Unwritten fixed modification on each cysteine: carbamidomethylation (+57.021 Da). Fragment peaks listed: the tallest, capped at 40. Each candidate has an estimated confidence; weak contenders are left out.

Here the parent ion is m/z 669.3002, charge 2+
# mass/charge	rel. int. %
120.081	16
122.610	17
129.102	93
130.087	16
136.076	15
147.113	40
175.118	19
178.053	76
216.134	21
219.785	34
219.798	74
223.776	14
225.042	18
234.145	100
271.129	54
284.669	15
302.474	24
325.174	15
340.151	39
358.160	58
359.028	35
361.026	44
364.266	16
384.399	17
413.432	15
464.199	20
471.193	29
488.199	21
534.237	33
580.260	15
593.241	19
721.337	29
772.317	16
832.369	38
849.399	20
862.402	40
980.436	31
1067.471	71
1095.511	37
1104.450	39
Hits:
#1 (+27.99)-EISMQKEDDSK 0.90
Modifications: formylation on the N-terminus
Formula: C53H88N14O24S
Matched intensity: 57%
From protein: Desmoplakin (DSP, P15924)
Position in protein: 1223-1233
Protein's organism: Homo sapiens
Order not shown by the fragments: E1-I2
Assignments: 129.102 is y1-18, 130.087 is y1-17, 147.113 is y1, 216.134 is y2-18, 234.145 is y2, 271.129 is b2, 340.151 is b3-18, 358.160 is b3, 464.199 is y4, 471.193 is b4-18, 488.199 is internal-KEDD, 534.237 is y9^2, 593.241 is y5, 721.337 is y6, 832.369 is y7-17, 849.399 is y7, 980.436 is y8, 1067.471 is y9, 1104.450 is b9

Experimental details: Species sampled: Homo sapiens. Conditions of this sample: material: skin epidermis. Enzymatic digestion was performed using trypsin. Run on Q Exactive, fragmented with HCD.